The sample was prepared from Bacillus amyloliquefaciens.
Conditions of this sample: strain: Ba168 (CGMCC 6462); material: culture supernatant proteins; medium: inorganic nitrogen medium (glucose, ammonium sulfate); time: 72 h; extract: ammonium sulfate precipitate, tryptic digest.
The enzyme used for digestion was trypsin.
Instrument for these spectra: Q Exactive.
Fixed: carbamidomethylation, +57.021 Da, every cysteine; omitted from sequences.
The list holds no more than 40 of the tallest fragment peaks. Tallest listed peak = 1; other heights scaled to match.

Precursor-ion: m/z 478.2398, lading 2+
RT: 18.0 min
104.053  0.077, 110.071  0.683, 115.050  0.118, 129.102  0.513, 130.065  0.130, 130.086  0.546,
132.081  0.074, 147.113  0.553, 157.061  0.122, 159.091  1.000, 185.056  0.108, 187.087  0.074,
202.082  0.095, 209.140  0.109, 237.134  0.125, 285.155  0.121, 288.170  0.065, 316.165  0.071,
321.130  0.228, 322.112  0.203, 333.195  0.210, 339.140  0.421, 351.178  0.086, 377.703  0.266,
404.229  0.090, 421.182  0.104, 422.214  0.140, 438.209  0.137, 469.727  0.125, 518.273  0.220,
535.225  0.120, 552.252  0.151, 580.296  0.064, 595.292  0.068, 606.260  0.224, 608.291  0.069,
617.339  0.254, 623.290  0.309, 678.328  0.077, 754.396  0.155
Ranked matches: {"SNHVNAWK": "near certain"}
Precursor mass error: -2.2 ppm
Cleavages seen: 6 of 7
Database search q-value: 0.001
Observed mass: 954.465 Da
Peptide ends: one end was not made by the enzyme
Fragment annotation: 159.091 -> immonium W, 110.071 -> immonium H, 147.113 -> y1, 130.086 -> y1-NH3, 129.102 -> y1-H2O, 339.140 -> b3, 623.290 -> b6, 377.703 -> y6^2, 617.339 -> y5, 321.130 -> b3-H2O, 606.260 -> b6-NH3, 518.273 -> y4, 333.195 -> y2, 322.112 -> b3-NH3, 754.396 -> y6, 552.252 -> b5, 422.214 -> internal-HVNA, 438.209 -> b4, 469.727 -> parent-NH3^2, 237.134 -> internal-HV, 285.155 -> internal-VNA, 535.225 -> b5-NH3, 209.140 -> internal-HV-CO, 185.056 -> b2-NH3, 421.182 -> b4-NH3, 202.082 -> b2, 404.229 -> y3, 351.178 -> internal-NHV, 316.165 -> y2-NH3, 595.292 -> a6